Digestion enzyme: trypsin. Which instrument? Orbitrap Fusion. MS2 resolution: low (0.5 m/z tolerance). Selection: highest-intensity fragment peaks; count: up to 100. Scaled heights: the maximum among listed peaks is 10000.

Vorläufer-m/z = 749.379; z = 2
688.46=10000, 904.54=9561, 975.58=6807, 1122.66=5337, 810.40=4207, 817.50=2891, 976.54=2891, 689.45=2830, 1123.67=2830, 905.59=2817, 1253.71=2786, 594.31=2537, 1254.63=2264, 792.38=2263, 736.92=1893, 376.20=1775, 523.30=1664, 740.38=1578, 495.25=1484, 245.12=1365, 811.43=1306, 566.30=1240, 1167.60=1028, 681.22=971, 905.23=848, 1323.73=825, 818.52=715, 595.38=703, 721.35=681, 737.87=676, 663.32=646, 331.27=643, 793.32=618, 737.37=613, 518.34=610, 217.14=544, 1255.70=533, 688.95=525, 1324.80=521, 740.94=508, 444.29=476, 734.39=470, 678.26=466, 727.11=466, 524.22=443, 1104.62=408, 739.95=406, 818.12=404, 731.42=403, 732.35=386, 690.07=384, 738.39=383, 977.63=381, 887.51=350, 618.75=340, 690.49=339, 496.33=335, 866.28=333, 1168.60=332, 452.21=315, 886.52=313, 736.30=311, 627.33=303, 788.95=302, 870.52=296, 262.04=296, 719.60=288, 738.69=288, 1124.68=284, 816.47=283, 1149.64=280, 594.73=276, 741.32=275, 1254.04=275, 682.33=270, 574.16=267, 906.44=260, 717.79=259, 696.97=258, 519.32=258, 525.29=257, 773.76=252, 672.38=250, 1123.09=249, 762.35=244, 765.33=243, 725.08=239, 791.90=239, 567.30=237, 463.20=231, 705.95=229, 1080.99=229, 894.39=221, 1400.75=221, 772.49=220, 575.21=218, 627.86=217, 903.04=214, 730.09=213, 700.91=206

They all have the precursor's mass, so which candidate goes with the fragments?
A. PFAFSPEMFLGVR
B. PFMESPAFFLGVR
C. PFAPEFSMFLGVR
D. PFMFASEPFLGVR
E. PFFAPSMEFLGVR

Final answer: D, PFMFASEPFLGVR. Number of matched b and y ions: 11 for A, 14 for B, 10 for C, 19 for D and 11 for E.

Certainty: 99%
Identified fragments:
mz,ion
688.46,y6
904.54,y8
975.58,y9
1122.66,y10
810.40,b7
817.50,y7
976.54,y9 isotope
1253.71,y11
594.31,b5
792.38,b7-H2O
376.20,b3
523.30,b4
740.38,precursor-H2O^2+
495.25,a4
245.12,b2
811.43,b7 isotope
566.30,a5
1167.60,b10
681.22,b6
1323.73,b12
663.32,b6-H2O
331.27,y3
793.32,b7-H2O isotope
217.14,a2
1324.80,b12 isotope
444.29,y4
524.22,b4 isotope
1104.62,y10-H2O
887.51,y8-NH3
1168.60,b10 isotope
886.52,y8-H2O
1149.64,b10-H2O
682.33,b6 isotope
1400.75,y12
700.91,y12^2+